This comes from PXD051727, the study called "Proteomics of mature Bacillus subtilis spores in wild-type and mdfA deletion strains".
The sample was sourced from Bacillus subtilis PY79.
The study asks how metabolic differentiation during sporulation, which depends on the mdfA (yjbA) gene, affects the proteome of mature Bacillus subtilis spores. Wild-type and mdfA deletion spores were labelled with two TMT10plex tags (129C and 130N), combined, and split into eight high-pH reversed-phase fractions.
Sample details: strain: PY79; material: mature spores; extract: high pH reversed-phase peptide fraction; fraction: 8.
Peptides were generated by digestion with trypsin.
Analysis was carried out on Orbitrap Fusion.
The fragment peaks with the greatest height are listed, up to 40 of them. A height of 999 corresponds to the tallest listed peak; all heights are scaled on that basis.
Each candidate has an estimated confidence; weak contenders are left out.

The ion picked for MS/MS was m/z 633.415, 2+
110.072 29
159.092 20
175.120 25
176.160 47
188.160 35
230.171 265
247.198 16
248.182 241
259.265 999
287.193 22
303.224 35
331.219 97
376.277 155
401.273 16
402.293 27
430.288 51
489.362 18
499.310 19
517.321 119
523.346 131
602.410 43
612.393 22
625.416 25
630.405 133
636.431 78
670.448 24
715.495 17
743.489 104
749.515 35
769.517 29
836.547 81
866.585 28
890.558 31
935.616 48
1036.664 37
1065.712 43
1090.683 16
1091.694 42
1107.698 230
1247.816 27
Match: [TMT6plex]-TVSLIFK[TMT6plex]
Confidence: confident
Mods: a TMT 6/10/11-plex tag on the N-terminus and a TMT 6/10/11-plex tag on K7
Monoisotopic mass: 1264.8161 Da
Bonds covered: 6 of 6
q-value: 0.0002
Organism: Bacillus subtilis
Precursor neutral mass: 1264.815 Da
Order not fixed by the main ion series: none
Marked peaks:
376.277  y1+
523.346  y2+
636.431  y3+
749.515  y4+
836.547  y5+
935.616  y6+
331.219  b1+
430.288  b2+
517.321  b3+
630.405  b4+
743.489  b5+
890.558  b6+
499.310  b3-H2O+
612.393  b4-H2O+
303.224  a1+
402.293  a2+
602.410  a4+
715.495  a5+
230.171  tag ion